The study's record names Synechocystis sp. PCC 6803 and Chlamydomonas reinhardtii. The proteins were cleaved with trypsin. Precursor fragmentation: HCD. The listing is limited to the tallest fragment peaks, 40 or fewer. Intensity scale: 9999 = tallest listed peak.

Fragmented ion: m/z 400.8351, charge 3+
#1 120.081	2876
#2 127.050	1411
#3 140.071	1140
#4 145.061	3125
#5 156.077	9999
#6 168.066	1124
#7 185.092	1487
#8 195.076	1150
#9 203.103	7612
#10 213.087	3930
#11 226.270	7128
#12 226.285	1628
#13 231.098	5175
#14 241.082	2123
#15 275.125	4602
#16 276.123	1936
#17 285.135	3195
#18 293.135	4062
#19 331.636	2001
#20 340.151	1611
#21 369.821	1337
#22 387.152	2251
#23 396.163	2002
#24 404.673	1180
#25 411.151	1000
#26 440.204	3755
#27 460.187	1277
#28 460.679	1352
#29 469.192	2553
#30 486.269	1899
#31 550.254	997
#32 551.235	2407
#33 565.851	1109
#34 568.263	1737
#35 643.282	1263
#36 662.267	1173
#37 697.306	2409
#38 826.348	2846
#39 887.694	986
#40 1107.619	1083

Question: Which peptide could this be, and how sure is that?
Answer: GSTEEEQFHH
Chance of being right: 99%
Next best: nothing close

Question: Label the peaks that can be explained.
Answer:
* 120.081 = immonium F
* 127.050 = b2-H2O+
* 145.061 = b2+
* 156.077 = y1+
* 203.103 = internal-TE-CO
* 213.087 = internal-TE-H2O
* 231.098 = internal-TE
* 275.125 = y2-H2O+
* 276.123 = y4-NH3++
* 285.135 = internal-FH
* 293.135 = y2+
* 340.151 = y5-H2O++
* 387.152 = internal-EEQ
* 404.673 = y6-H2O++
* 440.204 = y3+
* 469.192 = y7-H2O++
* 550.254 = y4-H2O+
* 551.235 = y4-NH3+
* 568.263 = y4+
* 697.306 = y5+
* 826.348 = y6+

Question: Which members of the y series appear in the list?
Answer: y1, y2, y3, y4, y5 and y6.